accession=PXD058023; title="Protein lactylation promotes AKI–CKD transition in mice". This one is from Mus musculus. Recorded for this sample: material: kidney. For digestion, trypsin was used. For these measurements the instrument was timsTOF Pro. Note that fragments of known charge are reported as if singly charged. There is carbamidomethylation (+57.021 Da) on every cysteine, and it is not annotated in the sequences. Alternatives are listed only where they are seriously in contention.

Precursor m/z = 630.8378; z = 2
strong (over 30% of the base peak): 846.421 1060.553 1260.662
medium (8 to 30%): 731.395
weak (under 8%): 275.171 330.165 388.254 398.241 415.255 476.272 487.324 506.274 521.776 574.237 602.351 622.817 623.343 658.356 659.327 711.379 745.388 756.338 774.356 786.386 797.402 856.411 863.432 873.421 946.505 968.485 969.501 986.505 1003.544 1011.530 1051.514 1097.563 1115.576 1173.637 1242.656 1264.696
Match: SLK[hydroxyisobutyryl]DEDVLQK (prob. 90%)
Chemical formula: C54H93N13O21 | Share of listed intensity explained: 85% | Backbone bonds with an ion: 8 of 9 | From protein: Very-long-chain enoyl-CoA reductase (Tecr, Q9CY27) | Location: 58-67 | Stretches of unproven order: Q9-K10
Peak identities: [(275.171, "y2"), (330.165, "b5++"), (388.254, "y3"), (415.255, "b3"), (487.324, "y4"), (521.776, "y8-H2O++"), (574.237, "int K[hydroxyisobutyryl]DED"), (602.351, "y5"), (659.327, "b5"), (731.395, "y6"), (756.338, "b6-H2O"), (774.356, "b6"), (846.421, "y7"), (873.421, "b7"), (986.505, "b8"), (1060.553, "y8"), (1173.637, "y9"), (1260.662, "p")]